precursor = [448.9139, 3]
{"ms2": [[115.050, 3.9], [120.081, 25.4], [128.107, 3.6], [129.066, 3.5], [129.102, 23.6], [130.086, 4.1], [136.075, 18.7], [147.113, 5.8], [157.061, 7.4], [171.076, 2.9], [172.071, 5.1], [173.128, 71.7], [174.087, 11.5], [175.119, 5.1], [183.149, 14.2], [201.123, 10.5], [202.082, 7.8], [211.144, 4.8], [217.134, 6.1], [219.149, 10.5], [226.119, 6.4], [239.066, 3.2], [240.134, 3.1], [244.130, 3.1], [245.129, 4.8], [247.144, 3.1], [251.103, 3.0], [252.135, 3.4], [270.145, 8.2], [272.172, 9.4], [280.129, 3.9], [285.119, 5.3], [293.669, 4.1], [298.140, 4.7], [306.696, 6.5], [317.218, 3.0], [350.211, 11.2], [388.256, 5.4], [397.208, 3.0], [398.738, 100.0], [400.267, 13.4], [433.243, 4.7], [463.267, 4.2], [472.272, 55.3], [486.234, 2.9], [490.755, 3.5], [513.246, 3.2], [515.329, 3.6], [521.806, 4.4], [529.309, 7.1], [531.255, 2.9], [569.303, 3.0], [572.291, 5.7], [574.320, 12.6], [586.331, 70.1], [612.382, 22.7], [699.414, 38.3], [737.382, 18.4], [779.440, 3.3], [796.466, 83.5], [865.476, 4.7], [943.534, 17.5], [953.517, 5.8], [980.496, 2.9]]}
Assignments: 175.12: y1+; 272.17: y2+; 400.27: y3+; 529.31: y4+; 586.33: y5+; 293.67: y5++; 699.41: y6+; 350.21: y6++; 796.47: y7+; 398.74: y7++; 943.53: y8+; 472.27: y8++; 521.81: y9++; 202.08: b2+; 569.30: y5-NH3+; 779.44: y7-NH3+; 463.27: y8-H2O++; 285.12: b3-H2O+; 531.26: b5-H2O+; 174.09: a2+; 173.13: int. TV-CO; 183.15: int. PL-CO; 201.12: int. TV; 211.14: int. PL; 217.13: int. FP-CO; 219.15: int. VF-CO; 245.13: int. FP; 247.14: int. VF; 397.21: int. PLGE; 120.08: Imm-F
Possible sequences:
#1 NSTVFPLGEKPR 0.99
Calculated monoisotopic mass: 1343.7197 Da
Precursor error: +0.1 ppm
Cleavages seen: 10 of 11
Protein's organism: Pisum sativum
Stretches of unproven order: N1-S2

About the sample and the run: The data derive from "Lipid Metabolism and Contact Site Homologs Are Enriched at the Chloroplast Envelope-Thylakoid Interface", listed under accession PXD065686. The material is from Lathyrus oleraceus. Sample conditions: material: chloroplast membrane fraction; extract: sucrose gradient membrane fraction, in-gel tryptic digest. Proteins were proteolysed with trypsin. Note that the instrument was Orbitrap Eclipse.